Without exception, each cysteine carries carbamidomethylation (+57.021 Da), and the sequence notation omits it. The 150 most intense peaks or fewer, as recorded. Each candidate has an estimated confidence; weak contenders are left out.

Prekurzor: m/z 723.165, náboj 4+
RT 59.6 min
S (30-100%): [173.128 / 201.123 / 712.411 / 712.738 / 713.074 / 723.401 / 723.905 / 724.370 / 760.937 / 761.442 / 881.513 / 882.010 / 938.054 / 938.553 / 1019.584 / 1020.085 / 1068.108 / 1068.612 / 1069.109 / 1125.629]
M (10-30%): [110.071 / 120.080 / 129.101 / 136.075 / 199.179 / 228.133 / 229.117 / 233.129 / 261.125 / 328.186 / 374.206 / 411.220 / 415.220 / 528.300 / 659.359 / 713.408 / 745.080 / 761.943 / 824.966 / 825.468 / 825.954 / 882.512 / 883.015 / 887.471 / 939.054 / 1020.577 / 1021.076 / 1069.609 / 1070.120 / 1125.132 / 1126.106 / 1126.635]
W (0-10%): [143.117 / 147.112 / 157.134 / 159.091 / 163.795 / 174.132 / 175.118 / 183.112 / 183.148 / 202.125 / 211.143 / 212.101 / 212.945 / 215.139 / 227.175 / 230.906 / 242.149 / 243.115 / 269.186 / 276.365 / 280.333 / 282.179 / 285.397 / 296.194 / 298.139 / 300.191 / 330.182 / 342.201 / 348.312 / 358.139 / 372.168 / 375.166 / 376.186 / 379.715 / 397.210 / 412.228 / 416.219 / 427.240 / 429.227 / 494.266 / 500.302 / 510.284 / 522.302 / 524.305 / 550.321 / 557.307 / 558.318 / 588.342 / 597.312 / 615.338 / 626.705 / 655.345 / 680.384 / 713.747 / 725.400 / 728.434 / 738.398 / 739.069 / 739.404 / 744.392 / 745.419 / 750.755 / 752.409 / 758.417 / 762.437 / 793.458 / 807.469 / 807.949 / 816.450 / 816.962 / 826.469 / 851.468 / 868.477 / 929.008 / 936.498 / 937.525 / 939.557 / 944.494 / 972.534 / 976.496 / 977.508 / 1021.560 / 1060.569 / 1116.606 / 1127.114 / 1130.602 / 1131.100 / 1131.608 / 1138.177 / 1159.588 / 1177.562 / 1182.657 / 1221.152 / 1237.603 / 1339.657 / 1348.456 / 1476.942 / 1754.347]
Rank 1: SLVDLLNPYLLQPRPALVEVHFLSR (confident)
Chemical formula: C135H217N35O35; Calculated monoisotopic mass: 2888.6276 Da; Neutral mass: 2888.631 Da; Residues whose order the peaks leave open: S1-L2, R14-A16, L17-V18, F22-S24
Labelled peaks: 110.071 (imm H); 120.080 (imm F); 136.075 (imm Y); 173.128 (a2); 174.132 (a2 13C); 175.118 (y1); 183.112 (b2-H2O); 199.179 (internal LL-CO); 201.123 (b2); 202.125 (b2 13C); 212.101 (internal NP); 227.175 (internal LL); 228.133 (internal LN); 229.117 (internal DL); 233.129 (internal PY-CO); 242.149 (internal LQ); 261.125 (internal PY); 282.179 (b3-H2O); 300.191 (b3); 328.186 (internal LVD); 330.182 (y5 2+); 342.201 (internal DLL); 374.206 (internal PYL); 375.166 (internal NPY); 379.715 (y6 2+); 397.210 (b4-H2O); 415.220 (b4); 510.284 (b5-H2O); 522.302 (y4); 528.300 (b5); 550.321 (y9 2+); 659.359 (y5); 712.411 (y12 2+); 738.398 (b7-NH3); 758.417 (y6); 760.937 (y13 2+); 761.442 (y13 2+ 13C); 761.943 (y13 2+ 13C2); 762.437 (y13 2+ 13C3); 816.450 (y14-NH3 2+); 824.966 (y14 2+); 825.468 (y14 2+ 13C); 881.513 (y15 2+); 882.010 (y15 2+ 13C); 882.512 (y15 2+ 13C2); 883.015 (y15 2+ 13C3); 887.471 (y7); 938.054 (y16 2+); 938.553 (y16 2+ 13C); 939.054 (y16 2+ 13C2); 939.557 (y16 2+ 13C3); 1019.584 (y17 2+); 1020.085 (y17 2+ 13C); 1068.108 (y18 2+); 1068.612 (y18 2+ 13C); 1069.109 (y18 2+ 13C2); 1069.609 (y18 2+ 13C3); 1116.606 (y19-NH3 2+); 1125.132 (y19 2+); 1125.629 (y19 2+ 13C)

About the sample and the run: Sample conditions: run type: standard. These are HCD spectra. These are synthetic peptides, not a digest.